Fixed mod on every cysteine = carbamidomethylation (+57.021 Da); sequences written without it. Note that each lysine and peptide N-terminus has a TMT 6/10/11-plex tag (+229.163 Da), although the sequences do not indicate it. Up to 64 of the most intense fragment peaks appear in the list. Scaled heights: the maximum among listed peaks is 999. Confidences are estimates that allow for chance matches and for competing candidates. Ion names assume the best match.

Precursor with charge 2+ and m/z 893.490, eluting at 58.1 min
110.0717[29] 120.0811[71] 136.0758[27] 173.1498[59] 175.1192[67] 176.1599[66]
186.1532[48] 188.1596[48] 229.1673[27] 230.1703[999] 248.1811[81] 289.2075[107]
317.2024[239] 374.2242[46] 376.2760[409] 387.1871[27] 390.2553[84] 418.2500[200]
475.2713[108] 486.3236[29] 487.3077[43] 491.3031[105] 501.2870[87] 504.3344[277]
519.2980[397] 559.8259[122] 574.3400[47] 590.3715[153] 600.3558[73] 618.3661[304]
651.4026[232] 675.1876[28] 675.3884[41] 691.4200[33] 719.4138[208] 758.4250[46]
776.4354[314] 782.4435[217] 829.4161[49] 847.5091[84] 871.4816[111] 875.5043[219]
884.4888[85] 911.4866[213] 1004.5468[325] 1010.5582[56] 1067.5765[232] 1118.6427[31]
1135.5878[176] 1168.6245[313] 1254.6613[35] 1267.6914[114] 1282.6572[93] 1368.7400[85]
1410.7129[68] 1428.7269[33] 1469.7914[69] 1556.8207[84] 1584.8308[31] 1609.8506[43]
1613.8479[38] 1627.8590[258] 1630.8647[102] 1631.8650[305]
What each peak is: 376.2760 is y1+ +K; 504.3344 is y2+ +Q; 651.4026 is y3+ +F; 782.4435 is y4+ +M; 911.4866 is y5+ +E; 1010.5582 is y6+ +V; 1067.5765 is y7+ +G; 1168.6245 is y8+ +T; 1267.6914 is y9+ +V; 1368.7400 is y10+ +T; 1469.7914 is y11+ +T; 317.2024 is b1+ +S; 418.2500 is b2+ +T; 519.2980 is b3+ +T; 618.3661 is b4+ +V; 719.4138 is b5+ +T; 776.4354 is b6+ +G; 875.5043 is b7+ +V; 1004.5468 is b8+ +E; 1135.5878 is b9+ +M; 1282.6572 is b10+ +F; 1410.7129 is b11+ +Q; 486.3236 is y2-H2O+; 487.3077 is y2-NH3+; 501.2870 is b3-H2O+; 600.3558 is b4-H2O+; 758.4250 is b6-H2O+; 289.2075 is a1+; 390.2553 is a2+; 491.3031 is a3+; 590.3715 is a4+; 691.4200 is a5+; 847.5091 is a7+; 1254.6613 is a10+; 884.4888 is prec-H2O++; 387.1871 is internal TGVE; 120.0811 is imm(F); 230.1703 is whole tag
Top candidate: STTVTGVEMFQK [firm]
Mods: only the fixed ones
Monoisotopic mass: 1784.9748 Da
Matched intensity: 78%
Bond coverage: 11 of 11
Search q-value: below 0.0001
Observed mass: 1784.965 Da

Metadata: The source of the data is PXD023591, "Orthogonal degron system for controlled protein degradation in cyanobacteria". The sample under study is from Synechococcus elongatus PCC 7942 = FACHB-805. Sample conditions: strain: PCC 7942; method: TMT labelling, nanoLC-MS/MS Q Exactive HF-X, HCD DDA; mixed conditions: uninduced, 2 h induced, 4 h induced degron system (3 replicates each). Protease for the digest: trypsin.